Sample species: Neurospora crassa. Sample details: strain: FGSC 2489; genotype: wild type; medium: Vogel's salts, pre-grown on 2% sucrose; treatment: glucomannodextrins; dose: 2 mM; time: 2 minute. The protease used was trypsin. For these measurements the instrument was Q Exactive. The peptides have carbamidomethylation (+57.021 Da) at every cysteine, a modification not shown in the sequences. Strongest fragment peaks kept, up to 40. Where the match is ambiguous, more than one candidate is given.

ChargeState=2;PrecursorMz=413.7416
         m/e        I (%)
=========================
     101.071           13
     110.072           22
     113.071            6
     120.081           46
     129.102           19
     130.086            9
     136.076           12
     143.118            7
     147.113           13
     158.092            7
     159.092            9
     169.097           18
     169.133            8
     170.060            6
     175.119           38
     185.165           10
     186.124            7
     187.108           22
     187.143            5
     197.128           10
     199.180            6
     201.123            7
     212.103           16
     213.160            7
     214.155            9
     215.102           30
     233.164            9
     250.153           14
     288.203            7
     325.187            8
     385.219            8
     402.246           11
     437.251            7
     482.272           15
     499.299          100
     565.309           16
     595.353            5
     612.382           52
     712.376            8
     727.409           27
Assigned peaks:
mz,ion
175.119,y1
288.203,y2
402.246,y3
499.299,y4
250.153,y4++
612.382,y5
727.409,y6
215.102,b2
158.092,y1-NH3
385.219,y3-NH3
482.272,y4-NH3
595.353,y5-NH3
187.108,a2
212.103,int PN
325.187,int LPN
Best hit: VDLPNLR - confident, 99%
Molecular formula: C36H63N11O11
Precursor error: -2.7 ppm
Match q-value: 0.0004
Order taken from the database: none